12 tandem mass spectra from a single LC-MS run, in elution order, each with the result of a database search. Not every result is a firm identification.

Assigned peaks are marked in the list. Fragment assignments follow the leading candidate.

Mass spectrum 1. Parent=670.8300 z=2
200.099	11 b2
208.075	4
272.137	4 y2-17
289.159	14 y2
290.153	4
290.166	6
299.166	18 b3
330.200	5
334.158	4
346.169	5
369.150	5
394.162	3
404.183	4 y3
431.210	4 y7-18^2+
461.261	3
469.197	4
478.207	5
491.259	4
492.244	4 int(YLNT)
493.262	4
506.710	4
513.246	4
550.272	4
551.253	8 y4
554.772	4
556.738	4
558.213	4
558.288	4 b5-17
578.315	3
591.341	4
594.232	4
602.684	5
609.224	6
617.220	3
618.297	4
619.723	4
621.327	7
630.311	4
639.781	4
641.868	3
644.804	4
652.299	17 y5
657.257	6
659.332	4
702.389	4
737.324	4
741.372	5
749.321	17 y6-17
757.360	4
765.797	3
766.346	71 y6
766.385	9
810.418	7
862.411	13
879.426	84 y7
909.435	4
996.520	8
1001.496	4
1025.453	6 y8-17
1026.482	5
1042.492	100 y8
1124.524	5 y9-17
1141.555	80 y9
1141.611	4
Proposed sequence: AQVYLNTFDNR, probability 0.99

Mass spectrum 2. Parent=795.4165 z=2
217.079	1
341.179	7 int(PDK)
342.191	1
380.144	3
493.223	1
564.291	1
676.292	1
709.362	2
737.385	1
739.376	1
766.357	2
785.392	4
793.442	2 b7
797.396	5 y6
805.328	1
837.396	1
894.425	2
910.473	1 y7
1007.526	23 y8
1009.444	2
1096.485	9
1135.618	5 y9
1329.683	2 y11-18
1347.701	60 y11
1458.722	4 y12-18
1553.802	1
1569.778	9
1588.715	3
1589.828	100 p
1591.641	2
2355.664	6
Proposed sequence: LEPDKPLSFYQPR, probability 0.90

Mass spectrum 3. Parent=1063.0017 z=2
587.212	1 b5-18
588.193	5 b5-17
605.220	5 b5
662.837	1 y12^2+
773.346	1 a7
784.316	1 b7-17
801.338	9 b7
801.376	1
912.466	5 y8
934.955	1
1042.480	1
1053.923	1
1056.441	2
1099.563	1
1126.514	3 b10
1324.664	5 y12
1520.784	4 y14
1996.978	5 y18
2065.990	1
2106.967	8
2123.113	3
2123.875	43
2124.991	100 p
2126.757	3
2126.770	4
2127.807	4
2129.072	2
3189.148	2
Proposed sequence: QEDMTPVPEVSPPGVQC[Carbamidomethyl]VR, probability 0.90

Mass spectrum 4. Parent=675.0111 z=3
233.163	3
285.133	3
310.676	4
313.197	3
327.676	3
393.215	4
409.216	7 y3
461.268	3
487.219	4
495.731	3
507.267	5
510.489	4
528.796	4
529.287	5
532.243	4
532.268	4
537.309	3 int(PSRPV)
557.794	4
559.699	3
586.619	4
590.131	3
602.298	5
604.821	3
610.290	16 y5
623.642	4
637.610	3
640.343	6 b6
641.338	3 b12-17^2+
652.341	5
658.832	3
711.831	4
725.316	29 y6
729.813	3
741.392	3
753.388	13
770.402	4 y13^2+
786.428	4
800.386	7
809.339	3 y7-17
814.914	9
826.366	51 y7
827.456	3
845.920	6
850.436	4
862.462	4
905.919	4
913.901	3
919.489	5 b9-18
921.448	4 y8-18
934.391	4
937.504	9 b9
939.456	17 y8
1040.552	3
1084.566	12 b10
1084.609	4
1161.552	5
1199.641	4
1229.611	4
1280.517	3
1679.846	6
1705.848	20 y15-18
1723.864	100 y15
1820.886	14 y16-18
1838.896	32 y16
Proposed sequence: ALDPSRPVTFITDSNYAR, probability 0.99

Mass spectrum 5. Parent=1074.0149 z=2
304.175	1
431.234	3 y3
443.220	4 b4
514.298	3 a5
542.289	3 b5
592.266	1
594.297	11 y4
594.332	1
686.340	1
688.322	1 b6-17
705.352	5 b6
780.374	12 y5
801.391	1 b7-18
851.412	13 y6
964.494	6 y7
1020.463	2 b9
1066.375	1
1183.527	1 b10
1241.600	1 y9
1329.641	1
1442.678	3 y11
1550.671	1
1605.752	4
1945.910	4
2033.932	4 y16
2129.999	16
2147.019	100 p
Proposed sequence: ISQNVYNSNYLAWYQQR, probability 0.99

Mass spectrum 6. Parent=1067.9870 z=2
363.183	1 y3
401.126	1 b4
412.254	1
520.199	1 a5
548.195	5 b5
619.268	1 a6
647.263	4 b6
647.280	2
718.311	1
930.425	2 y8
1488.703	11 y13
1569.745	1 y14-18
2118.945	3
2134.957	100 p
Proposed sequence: [Gln->pyro-Glu]-QSSDFVPLGQYPEGHFSEK, probability 0.90

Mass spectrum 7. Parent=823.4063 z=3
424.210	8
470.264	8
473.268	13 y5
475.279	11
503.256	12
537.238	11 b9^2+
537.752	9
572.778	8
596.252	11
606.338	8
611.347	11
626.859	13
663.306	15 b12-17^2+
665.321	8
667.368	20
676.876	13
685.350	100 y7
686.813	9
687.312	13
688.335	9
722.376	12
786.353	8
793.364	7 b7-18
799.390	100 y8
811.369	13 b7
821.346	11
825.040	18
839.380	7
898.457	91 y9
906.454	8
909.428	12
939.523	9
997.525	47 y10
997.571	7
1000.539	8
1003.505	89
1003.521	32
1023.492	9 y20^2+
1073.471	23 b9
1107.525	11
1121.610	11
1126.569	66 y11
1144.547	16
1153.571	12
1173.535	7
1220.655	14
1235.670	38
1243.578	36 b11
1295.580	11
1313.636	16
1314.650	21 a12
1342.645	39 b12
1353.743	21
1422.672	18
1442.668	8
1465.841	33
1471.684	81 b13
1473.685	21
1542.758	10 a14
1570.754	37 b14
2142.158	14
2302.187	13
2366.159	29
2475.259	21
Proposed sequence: FFKPGM[Oxidation]SFDVAVEVVNPDGTPAK, probability 0.45; YFKPGMSFDVAVEVVNPDGTPAK, probability 0.40
The fragments do not clearly separate these candidates.

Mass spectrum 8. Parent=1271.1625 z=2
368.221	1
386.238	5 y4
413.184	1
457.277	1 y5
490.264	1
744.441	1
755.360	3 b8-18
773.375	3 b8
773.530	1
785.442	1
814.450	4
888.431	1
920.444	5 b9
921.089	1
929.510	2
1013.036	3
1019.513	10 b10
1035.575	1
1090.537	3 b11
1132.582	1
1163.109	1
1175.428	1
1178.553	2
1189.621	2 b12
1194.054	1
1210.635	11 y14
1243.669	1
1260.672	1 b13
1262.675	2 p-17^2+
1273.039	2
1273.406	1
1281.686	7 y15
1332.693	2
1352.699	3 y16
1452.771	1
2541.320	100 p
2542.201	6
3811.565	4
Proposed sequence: AFLADPSAFVAVAAPAAAAETAAAPAAK, probability 0.90

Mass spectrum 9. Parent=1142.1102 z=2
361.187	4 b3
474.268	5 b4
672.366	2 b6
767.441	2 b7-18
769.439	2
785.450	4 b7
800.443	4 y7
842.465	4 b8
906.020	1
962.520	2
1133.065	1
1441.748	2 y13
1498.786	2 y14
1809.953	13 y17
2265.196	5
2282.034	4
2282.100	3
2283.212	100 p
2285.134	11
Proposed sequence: FNVLPTLGPSDLQTPNLESLK, probability 0.90

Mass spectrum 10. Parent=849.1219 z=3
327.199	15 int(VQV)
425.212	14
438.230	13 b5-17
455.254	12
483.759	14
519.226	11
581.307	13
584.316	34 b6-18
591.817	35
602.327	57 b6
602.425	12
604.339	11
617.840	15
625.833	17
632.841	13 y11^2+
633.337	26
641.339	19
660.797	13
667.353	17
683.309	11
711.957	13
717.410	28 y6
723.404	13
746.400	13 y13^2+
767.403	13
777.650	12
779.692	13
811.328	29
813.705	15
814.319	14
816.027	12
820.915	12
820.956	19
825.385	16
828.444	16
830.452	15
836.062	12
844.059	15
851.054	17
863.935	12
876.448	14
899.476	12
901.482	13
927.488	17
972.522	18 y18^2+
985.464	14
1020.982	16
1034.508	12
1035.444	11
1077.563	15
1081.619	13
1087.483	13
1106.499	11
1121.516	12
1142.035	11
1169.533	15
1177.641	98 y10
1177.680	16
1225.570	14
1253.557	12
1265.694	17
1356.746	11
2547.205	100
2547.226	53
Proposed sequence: QGVAVFPAQGVQVSPSYLDLLQTK, probability 0.90

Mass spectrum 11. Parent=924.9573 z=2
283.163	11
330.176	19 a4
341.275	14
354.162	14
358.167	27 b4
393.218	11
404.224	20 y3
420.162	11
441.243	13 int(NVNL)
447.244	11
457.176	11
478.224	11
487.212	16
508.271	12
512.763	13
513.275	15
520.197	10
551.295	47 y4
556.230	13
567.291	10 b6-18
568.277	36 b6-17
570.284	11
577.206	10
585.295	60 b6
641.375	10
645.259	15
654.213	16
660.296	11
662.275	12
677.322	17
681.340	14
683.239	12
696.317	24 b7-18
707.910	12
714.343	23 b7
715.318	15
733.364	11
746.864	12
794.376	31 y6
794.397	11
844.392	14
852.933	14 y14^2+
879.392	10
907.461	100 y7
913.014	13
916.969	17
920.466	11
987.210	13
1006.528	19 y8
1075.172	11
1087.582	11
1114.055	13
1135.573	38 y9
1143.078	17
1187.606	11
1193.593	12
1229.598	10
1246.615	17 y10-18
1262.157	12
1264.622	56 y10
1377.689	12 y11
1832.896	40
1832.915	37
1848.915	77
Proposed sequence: GSNVNLEEVLNEFWAK, probability 0.99

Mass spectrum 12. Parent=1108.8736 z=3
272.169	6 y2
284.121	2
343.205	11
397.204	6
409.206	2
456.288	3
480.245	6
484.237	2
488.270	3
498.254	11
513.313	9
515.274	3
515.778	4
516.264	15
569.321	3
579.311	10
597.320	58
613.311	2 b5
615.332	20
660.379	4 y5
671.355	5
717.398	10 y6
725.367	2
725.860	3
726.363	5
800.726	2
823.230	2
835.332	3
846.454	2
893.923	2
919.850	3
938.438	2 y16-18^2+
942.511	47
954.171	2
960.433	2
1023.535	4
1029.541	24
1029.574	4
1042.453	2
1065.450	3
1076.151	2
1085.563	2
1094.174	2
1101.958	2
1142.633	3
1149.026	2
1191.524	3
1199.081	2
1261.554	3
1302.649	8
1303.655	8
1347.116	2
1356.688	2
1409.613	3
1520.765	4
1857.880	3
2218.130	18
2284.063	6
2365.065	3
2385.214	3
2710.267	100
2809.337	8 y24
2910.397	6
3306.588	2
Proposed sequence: SYHKPIVTVNYEEWKAEC[Carbamidomethyl]TSQGGYPKPR, probability 0.60

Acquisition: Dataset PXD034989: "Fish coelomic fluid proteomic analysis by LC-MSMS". Protein digestion was performed with trypsin. The mass spectrometer was timsTOF Pro.